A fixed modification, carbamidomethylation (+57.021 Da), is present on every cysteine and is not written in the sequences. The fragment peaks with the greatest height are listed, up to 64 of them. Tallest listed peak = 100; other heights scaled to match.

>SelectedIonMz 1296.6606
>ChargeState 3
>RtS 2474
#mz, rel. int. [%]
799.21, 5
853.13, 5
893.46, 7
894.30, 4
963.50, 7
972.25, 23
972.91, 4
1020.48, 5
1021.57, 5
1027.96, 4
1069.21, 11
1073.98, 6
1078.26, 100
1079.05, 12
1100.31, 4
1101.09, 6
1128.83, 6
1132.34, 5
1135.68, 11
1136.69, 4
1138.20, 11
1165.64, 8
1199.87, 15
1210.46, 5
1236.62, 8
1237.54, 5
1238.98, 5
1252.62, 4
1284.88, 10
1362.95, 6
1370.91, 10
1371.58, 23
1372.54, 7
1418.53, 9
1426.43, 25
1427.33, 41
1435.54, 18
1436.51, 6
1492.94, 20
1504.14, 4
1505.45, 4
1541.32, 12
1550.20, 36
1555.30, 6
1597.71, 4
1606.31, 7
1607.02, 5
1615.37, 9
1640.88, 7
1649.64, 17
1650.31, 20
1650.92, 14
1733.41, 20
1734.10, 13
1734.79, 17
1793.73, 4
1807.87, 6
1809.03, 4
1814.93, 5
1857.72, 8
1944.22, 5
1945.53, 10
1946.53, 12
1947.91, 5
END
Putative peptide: FLSEISLNDQPFVKDPDQTVSQYAGSKGGAVTSFVR, probability 99%
Mods: none; Molecular formula: C173H267N45O57; Monoisotopic mass: 3886.9377 Da; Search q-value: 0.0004; Protein: Elongation factor Ts (tsf, A0A2T5IK99); Species: Trichococcus patagoniensis; Observed mass: 3886.960 Da; Order not fixed by the main ion series: F1-I5, P11-K14, P16-D17, Q18-S33, V35-R36
What each peak is:
- y19++, 972.25
- y21++, 1078.26
- y22++, 1135.68
- y26++, 1371.58
- y27++, 1435.54
- y28++, 1492.94
- y29++, 1550.20
- y30++, 1606.31
- y31++, 1649.64
- b15, 1733.41
- b17, 1945.53
- b33++, 1734.10
- b34++, 1807.87
- y21-NH3++ or y21-H2O++, 1069.21
- y23++ or b34-NH3+++, 1199.87
- y13 or b22-NH3++, 1236.62
- y27-NH3++ or y27-H2O++, 1426.43
- b17 isotope, 1946.53

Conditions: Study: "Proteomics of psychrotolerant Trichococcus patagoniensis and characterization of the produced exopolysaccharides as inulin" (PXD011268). Organism: Trichococcus patagoniensis. The protease here was trypsin. Data were collected with CID fragmentation on LTQ Orbitrap. Fragment tolerance: 0.5 m/z.